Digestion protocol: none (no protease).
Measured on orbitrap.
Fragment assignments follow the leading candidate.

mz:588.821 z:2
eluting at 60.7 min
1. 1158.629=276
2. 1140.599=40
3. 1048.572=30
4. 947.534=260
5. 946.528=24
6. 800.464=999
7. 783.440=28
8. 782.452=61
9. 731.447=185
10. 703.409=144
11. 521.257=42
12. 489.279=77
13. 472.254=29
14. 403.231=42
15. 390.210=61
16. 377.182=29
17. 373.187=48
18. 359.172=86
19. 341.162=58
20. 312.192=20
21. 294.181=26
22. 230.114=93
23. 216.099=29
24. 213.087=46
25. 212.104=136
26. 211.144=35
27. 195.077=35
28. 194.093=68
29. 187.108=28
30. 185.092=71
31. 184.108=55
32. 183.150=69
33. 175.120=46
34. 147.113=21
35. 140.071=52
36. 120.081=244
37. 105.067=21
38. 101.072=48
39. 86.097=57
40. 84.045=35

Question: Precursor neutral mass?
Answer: 1175.627 Da; that is (m/z − 1.00728) times 2.

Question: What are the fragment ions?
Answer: Q-NH3 immonium at 84.045, L/I immonium at 86.097, a1 at 101.072, F immonium at 120.081, y1 at 175.120, internal-PL-CO at 183.150, internal-PL at 211.144, b2-H2O at 212.104, b2-NH3 at 213.087, internal-TN at 216.099, b2 at 230.114, internal-PLT-H2O at 294.181, internal-PLT at 312.192, b3-H2O at 359.172, y3-NH3 at 373.187, b3 at 377.182, y3 at 390.210, y4-NH3 at 472.254, y4 at 489.279, y6 at 703.409, y7-H2O at 782.452, y7-NH3 at 783.440, y7 at 800.464, y8 at 947.534, y9 at 1048.572

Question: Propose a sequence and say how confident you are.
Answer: QTFPLTVTNR 99%

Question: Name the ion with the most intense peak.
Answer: The ion at m/z 800.464 is y7, corresponding to the last 7 residues (PLTVTNR), charge 1+.